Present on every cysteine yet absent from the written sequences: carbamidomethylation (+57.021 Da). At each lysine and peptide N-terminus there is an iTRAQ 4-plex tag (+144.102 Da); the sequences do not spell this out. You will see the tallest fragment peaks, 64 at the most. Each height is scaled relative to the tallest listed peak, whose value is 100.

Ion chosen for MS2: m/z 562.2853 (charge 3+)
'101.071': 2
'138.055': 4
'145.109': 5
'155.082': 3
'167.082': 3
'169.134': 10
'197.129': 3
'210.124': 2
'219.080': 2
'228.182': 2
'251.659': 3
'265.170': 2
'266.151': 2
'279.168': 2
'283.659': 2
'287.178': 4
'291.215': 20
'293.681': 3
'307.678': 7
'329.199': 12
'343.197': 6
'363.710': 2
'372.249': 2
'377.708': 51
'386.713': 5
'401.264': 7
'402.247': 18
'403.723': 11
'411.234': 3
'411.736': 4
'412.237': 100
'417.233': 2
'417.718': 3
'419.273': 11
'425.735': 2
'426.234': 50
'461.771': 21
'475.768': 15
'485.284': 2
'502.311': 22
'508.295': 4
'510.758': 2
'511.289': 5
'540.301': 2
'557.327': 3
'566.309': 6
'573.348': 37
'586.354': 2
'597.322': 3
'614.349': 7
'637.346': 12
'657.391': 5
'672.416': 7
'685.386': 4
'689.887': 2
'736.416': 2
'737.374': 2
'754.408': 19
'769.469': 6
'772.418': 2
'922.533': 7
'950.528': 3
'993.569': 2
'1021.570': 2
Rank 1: ARGQGAS[Phospho]PVAM[Oxidation]QK 0.99
Calculated monoisotopic mass: 1683.8371 Da
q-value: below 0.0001
Taxon: Mus musculus
Measured neutral mass: 1683.834 Da
Fragment annotation:
y1: 291.22
y2: 419.27
y3: 566.31
y3 2+: 283.66
y4: 637.35
y5: 736.42
y6 2+: 417.23
b2: 372.25
b4: 557.33
b4 2+: 279.17
b5: 614.35
b5 2+: 307.68
b6: 685.39
b6 2+: 343.20
y2-H2O: 401.26
y2-NH3: 402.25
y3-CH4SO: 502.31
y3-CH4SO 2+: 251.66
y4-CH4SO: 573.35
y5-CH4SO: 672.42
y6-CH4SO: 769.47
b4-NH3: 540.30
b5-NH3: 597.32
b7-H3PO4: 754.41
b7-H3PO4 2+: 377.71
b8-H3PO4 2+: 426.23
b9-H3PO4: 950.53
b9-H3PO4 2+: 475.77
b10-H3PO4: 1021.57
b10-H3PO4 2+: 511.29
a5: 586.35
a6: 657.39
int PV-CO: 169.13
int PV: 197.13
int AM[Oxidation]: 219.08
immonium Q: 101.07
whole tag: 145.11

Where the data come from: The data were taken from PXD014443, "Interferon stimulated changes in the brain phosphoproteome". Species: Mus musculus. Sample details: material: primary astrocytes; extract: singly phosphorylated peptides; fraction: 2. The proteins underwent trypsin digestion. The experiment used Q Exactive as its mass spectrometer.